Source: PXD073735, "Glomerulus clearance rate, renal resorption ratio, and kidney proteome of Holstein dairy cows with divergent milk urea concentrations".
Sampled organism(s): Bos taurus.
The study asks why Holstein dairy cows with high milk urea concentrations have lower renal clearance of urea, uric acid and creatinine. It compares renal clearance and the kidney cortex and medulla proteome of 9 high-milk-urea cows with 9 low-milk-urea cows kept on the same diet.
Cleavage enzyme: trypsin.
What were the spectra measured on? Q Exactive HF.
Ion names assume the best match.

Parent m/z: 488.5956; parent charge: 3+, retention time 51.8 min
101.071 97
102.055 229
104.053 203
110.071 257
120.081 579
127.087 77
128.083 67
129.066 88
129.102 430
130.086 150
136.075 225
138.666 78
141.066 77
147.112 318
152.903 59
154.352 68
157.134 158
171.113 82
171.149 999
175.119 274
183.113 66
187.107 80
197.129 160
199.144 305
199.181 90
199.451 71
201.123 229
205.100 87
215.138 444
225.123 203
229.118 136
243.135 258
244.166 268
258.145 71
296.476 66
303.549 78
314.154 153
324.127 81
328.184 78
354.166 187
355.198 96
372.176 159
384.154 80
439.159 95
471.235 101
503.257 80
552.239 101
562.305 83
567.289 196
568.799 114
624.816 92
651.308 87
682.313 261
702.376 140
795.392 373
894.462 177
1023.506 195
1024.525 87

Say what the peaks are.
147.112 is y1 +K | 244.166 is y2 +P | 187.107 is y3^2+ +E | 567.289 is y5 +GH | 682.313 is y6 +D | 795.392 is y7 +L | 894.462 is y8 +V | 1023.506 is y9 +E | 568.799 is y10^2+ +L | 199.144 is b2 +VV | 328.184 is b3 +E | 129.102 is y1-H2O | 130.086 is y1-NH3 | 355.198 is y3-H2O | 503.257 is y9-H2O^2+ | 171.149 is a2 | 324.127 is int GHE | 354.166 is int ELE-H2O | 372.176 is int ELE | 439.159 is int DGHE | 102.055 is immonium E | 110.071 is immonium H

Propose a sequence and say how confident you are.
VVELEVLDGHEPK
Posterior probability: 0.99

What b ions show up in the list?
b2 and b3.

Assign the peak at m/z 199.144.
mz=199.144; ion=b2; description=the first 2 residues (VV), charge 1+

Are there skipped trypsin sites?
No, none.

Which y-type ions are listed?
y1, y2, y3, y5, y6, y7, y8, y9 and y10.